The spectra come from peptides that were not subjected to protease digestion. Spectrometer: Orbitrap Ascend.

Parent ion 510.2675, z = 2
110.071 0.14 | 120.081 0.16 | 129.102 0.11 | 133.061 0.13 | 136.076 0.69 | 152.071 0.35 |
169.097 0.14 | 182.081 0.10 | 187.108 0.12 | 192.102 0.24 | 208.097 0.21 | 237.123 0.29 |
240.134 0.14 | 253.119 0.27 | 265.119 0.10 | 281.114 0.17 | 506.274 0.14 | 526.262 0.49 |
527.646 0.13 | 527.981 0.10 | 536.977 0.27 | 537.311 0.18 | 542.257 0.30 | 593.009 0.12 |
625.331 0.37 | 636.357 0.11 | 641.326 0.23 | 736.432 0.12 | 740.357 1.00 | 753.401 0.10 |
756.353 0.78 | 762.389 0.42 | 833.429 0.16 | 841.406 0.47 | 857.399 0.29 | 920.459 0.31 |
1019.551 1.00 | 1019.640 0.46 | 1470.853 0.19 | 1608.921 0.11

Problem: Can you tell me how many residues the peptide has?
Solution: Residues: 9.

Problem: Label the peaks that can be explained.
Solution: y6 at 762.389, y7 at 833.429, y8 at 920.459, b2 at 187.108, b7 at 753.401, b2-H2O at 169.097, b3-H2O at 240.134, Imm-F at 120.081

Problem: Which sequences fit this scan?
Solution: VSAPRNQTF
ID confidence: 99%

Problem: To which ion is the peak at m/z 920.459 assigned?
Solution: Ion: y8. m/z: 920.459. Corresponds to the last 8 residues (SAPRNQTF), charge 1+.